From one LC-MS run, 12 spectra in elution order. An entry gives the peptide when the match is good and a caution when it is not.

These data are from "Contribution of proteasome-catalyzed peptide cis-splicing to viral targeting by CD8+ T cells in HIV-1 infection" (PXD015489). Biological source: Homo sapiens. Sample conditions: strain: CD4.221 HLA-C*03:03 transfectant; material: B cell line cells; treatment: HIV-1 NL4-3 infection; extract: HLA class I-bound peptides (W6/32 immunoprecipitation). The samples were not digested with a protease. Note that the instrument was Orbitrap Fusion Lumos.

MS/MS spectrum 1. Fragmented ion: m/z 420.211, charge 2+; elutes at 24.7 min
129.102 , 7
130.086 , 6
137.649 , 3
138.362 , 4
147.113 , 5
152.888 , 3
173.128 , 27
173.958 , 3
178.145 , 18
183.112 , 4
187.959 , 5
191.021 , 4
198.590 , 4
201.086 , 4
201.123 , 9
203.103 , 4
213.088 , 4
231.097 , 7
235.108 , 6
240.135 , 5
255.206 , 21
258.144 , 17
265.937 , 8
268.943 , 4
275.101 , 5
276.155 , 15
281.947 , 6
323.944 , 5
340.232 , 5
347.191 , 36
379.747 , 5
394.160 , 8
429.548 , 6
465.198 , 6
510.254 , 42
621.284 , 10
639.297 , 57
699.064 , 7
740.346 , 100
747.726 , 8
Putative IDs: unidentified

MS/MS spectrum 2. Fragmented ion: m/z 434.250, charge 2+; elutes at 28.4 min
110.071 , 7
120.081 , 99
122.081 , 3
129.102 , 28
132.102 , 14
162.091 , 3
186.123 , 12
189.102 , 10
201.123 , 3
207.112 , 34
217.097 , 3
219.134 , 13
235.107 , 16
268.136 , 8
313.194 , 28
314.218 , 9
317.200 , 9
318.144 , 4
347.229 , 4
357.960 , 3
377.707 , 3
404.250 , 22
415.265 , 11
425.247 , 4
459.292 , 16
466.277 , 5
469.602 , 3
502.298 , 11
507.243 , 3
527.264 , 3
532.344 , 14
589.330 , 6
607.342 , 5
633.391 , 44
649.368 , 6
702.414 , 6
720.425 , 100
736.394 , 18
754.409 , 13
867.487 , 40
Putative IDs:
1) FSTKGKSL (0.98)
Assignments: imm(F) = 120.081; y1 = 132.102; internal KG = 186.123; y2-H2O = 201.123; a2 = 207.112; b2-H2O = 217.097; y2 = 219.134; b2 = 235.107; internal KGK = 314.218; y6^2 = 317.200; b3-H2O = 318.144; y3 = 347.229; y4 = 404.250; internal TKGK = 415.265; precursor-H2O^2 = 425.247; y5 = 532.344; y6 = 633.391; b6 = 649.368; y7-H2O = 702.414; y7 = 720.425; b7 = 736.394; precursor = 867.487

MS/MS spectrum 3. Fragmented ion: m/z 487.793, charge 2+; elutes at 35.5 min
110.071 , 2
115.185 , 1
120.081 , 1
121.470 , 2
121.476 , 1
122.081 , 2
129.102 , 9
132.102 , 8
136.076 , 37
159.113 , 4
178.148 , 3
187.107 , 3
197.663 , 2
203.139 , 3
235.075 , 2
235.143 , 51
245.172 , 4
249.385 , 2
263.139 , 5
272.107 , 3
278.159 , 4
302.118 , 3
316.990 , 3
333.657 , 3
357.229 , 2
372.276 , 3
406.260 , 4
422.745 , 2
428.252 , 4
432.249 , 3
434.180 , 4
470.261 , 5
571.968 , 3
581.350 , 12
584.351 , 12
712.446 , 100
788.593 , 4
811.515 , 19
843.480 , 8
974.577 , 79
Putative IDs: none found

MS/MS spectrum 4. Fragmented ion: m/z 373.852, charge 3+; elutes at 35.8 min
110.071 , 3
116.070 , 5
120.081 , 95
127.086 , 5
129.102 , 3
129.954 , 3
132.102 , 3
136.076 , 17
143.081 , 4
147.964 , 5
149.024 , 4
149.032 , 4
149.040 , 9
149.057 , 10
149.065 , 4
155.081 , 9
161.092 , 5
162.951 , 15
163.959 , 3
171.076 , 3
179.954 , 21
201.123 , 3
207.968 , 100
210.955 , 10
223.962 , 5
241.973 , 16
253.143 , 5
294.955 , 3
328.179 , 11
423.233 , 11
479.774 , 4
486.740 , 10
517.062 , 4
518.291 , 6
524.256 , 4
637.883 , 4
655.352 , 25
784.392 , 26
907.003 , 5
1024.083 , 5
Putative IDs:
1) FSTEHRTEL (0.95)
Assignments: imm(H) = 110.071; imm(F) = 120.081; y1 = 132.102; y5^2 = 328.179; y8^2 = 486.740; y4 = 518.291; internal TEHR = 524.256; y5 = 655.352; y6 = 784.392

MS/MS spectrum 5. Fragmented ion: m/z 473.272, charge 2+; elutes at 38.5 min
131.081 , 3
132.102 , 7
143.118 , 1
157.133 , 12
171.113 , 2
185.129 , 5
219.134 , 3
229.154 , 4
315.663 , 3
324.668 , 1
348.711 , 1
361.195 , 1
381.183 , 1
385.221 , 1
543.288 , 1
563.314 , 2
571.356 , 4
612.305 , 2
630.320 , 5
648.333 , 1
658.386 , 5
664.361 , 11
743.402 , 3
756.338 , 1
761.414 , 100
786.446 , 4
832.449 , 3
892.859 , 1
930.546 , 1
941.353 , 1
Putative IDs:
1) LAPTRSTSL (0.98)
Assignments: y1 = 132.102; a2 = 157.133; b2 = 185.129; y2 = 219.134; internal PTRST = 543.288; y5 = 563.314; internal PTRSTS = 630.320; y6 = 664.361; y7-H2O = 743.402; y7 = 761.414; y8 = 832.449

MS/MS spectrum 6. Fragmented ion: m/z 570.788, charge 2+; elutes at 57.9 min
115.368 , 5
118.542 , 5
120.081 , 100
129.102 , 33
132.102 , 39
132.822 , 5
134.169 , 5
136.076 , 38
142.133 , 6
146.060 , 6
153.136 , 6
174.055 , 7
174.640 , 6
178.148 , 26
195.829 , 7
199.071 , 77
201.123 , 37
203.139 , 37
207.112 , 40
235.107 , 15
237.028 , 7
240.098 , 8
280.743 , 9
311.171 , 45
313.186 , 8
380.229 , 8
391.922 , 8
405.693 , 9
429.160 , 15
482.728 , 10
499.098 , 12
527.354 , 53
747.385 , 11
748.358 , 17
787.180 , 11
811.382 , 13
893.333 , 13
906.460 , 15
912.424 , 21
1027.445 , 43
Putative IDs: not identified

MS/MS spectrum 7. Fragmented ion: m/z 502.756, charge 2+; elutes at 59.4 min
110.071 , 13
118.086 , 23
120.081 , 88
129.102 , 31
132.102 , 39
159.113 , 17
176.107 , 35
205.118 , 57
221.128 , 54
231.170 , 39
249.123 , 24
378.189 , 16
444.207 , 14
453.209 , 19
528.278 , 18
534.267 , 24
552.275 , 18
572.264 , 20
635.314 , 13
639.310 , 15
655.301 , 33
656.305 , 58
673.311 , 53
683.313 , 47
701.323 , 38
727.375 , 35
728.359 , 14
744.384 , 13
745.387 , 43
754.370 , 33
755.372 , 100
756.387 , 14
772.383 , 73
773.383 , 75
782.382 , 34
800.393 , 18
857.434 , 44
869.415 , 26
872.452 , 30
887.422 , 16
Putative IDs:
1) FTVEHSVSV (0.95)
Assignments: imm(H) = 110.071; y1 = 118.086; imm(F) = 120.081; y2 = 205.118; a2 = 221.128; b2 = 249.123; internal VEHS = 453.209; y5 = 528.278; y6-H2O = 639.310; b6-H2O = 683.313; b6 = 701.323; y7 = 756.387; b7-H2O = 782.382; b7 = 800.393; y8 = 857.434; b8-H2O = 869.415; b8 = 887.422

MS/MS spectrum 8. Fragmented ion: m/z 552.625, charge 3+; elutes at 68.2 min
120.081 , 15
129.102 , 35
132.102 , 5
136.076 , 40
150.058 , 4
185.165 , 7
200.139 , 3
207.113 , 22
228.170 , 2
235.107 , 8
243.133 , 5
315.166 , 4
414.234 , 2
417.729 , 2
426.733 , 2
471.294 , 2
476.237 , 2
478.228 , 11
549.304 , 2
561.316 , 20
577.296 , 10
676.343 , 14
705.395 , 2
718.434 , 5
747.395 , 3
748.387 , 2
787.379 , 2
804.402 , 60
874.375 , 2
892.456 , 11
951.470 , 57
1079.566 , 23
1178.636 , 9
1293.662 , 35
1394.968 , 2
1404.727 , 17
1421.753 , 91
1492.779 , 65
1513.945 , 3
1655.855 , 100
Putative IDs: not identified

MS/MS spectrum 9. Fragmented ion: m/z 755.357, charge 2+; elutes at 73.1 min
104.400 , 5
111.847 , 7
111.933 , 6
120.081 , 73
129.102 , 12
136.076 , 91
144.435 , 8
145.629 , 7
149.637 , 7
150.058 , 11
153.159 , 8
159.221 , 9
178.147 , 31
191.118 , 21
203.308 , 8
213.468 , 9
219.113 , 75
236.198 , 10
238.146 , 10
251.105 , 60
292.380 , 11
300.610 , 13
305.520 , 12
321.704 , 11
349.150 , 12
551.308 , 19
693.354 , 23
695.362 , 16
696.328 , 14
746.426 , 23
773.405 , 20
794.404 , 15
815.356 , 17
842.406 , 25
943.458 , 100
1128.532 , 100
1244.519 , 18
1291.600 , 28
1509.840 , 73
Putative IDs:
1) FAYGQTGTGKTFTM (0.90)
Assignments: imm(F) = 120.081; imm(Y) = 136.076; y1 = 150.058; a2 = 191.118; b2 = 219.113; y2 = 251.105; internal YGQ = 349.150; y8 = 842.406; y9 = 943.458; y11 = 1128.532; y12 = 1291.600

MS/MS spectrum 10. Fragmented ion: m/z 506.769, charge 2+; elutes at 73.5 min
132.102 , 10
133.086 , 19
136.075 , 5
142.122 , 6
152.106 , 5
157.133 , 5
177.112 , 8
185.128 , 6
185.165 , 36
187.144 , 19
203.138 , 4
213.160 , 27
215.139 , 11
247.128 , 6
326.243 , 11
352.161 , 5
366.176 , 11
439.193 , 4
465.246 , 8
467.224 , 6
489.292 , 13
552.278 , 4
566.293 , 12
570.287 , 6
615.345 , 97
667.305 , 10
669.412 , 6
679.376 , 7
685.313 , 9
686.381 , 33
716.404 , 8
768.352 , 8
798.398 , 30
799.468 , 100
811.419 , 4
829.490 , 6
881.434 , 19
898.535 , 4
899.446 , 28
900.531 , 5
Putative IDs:
1) LTIDHVSDL (0.99)
Assignments: y1 = 132.102; a2 = 187.144; b2 = 215.139; y2 = 247.128; internal DHV = 352.161; internal IDH = 366.176; internal DHVS = 439.193; internal IDHV = 465.246; internal TIDH = 467.224; y5-H2O = 552.278; y5 = 570.287; y6-H2O = 667.305; b6 = 679.376; y6 = 685.313; y7 = 798.398; b8 = 881.434; y8 = 899.446

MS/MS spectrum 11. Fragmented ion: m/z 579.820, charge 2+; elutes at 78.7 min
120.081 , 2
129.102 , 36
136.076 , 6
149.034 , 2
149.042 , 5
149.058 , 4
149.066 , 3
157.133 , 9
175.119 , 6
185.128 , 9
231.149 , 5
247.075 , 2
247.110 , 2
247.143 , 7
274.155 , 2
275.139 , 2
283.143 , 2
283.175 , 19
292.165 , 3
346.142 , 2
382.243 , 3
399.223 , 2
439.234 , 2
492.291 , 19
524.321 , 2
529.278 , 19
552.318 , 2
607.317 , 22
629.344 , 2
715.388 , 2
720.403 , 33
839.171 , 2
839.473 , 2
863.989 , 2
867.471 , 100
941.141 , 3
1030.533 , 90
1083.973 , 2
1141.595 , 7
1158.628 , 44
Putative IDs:
1) KYFIDFVAR (0.98)
Assignments: imm(F) = 120.081; imm(Y) = 136.076; y1 = 175.119; internal FV = 247.143; b2-H2O = 274.155; b2-NH3 = 275.139; b2 = 292.165; b3 = 439.234; y4 = 492.291; a4 = 524.321; b4 = 552.318; y5 = 607.317; y6 = 720.403; y7 = 867.471; y8 = 1030.533; precursor = 1158.628

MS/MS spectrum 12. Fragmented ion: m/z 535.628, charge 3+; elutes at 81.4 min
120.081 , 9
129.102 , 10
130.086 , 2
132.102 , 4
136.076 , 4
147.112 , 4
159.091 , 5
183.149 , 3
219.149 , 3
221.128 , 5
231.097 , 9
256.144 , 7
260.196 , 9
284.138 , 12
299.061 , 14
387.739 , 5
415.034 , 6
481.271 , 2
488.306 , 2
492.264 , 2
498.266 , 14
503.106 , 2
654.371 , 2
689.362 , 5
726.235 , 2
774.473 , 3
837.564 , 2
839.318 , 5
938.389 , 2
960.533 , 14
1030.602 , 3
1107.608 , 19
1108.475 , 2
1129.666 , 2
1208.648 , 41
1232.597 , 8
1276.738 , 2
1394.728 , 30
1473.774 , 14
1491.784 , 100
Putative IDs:
1) LPYRDSTQVGDLKL (0.85)
Assignments: y1 = 132.102; imm(Y) = 136.076; a2 = 183.149; y2 = 260.196; y4 = 488.306; y12-NH3^2 = 689.362; y9 = 960.533; b11 = 1232.597; y12 = 1394.728; b13 = 1473.774; y13 = 1491.784